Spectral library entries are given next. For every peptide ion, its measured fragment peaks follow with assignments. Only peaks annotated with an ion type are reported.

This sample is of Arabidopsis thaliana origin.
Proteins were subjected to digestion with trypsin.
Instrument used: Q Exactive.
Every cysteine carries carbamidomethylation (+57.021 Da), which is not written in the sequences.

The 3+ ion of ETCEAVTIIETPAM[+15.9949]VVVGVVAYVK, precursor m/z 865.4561
mass=735.444, height=100 y7 | mass=834.513, height=96 y8 | mass=933.583, height=89 y9 | mass=316.134, height=66 PAM[+15.9949] internal | mass=674.391, height=57 y13(2+)
mass=1347.779, height=52 y13 | mass=573.200, height=49 b5-H2O | mass=1032.651, height=46 y10 | mass=886.401, height=45 b8-H2O | mass=415.203, height=42 PAM[+15.9949]V internal
mass=502.162, height=42 b4-H2O | mass=773.316, height=39 b7-H2O | mass=361.119, height=37 CEA internal | mass=514.272, height=35 PAM[+15.9949]VV internal | mass=1283.783, height=34 y13-CH4SO
mass=591.211, height=31 b5 | mass=480.282, height=29 y4 | mass=373.118, height=28 b3-H2O | mass=290.082, height=28 CE internal | mass=409.247, height=28 y3
mass=690.277, height=27 b6 | mass=579.354, height=27 y5 | mass=724.918, height=26 y14(2+) | mass=243.135, height=26 IE internal | mass=215.140, height=25 TI internal
mass=672.268, height=22 b6-H2O | mass=203.104, height=22 a2 | mass=791.325, height=21 b7 | mass=246.182, height=21 y2 | mass=613.343, height=19 PAM[+15.9949]VVV internal
mass=904.411, height=19 b8 | mass=147.113, height=19 y1 | mass=1179.687, height=19 y11 | mass=169.098, height=18 PA internal | mass=391.130, height=17 b3
mass=136.077, height=17 Imm-Y | mass=133.044, height=16 Imm-C(cam) | mass=678.423, height=15 y6 | mass=462.167, height=15 TCEA internal | mass=129.103, height=13 y1-H2O
mass=1115.689, height=13 y11-CH4SO | mass=1250.716, height=13 y12 | mass=344.183, height=13 IET internal | mass=187.145, height=12 TI-CO internal | mass=1017.496, height=12 b9
mass=141.103, height=11 PA-CO internal | mass=999.487, height=11 b9-H2O | mass=642.395, height=11 y13-CH4SO(2+) | mass=213.088, height=10 b2-H2O | mass=231.099, height=10 b2
Estimated probability: 99%

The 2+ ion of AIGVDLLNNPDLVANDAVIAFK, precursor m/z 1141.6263
mass=1372.753, height=100 y13 | mass=948.520, height=53 y9 | mass=456.248, height=35 b5 | mass=365.220, height=35 y3 | mass=478.305, height=34 y4
mass=1600.842, height=33 y15 | mass=569.332, height=33 b6 | mass=1047.589, height=26 y10 | mass=1486.803, height=26 y14 | mass=385.210, height=25 IGVD internal
mass=877.482, height=22 y8 | mass=648.414, height=22 y6 | mass=438.236, height=22 b5-H2O | mass=242.151, height=21 b3 | mass=294.183, height=20 y2
mass=272.125, height=16 GVD internal | mass=185.129, height=16 b2 | mass=129.103, height=16 y1-H2O | mass=1160.672, height=15 y11 | mass=541.337, height=14 a6
mass=893.479, height=14 b9-NH3 | mass=1713.931, height=14 y16 | mass=147.114, height=13 y1 | mass=157.134, height=13 a2 | mass=313.225, height=12 a4
mass=577.376, height=11 y5 | mass=682.420, height=11 b7 | mass=910.507, height=11 b9 | mass=763.447, height=11 y7 | mass=551.327, height=10 b6-H2O
mass=229.119, height=10 DL internal | mass=1275.697, height=9 y12 | mass=341.221, height=9 b4 | mass=120.082, height=8 Imm-F | mass=399.225, height=7 DLVA internal
mass=428.253, height=7 a5 | mass=1583.819, height=6 y15-NH3 | mass=301.116, height=6 AND internal
Estimated probability: 99%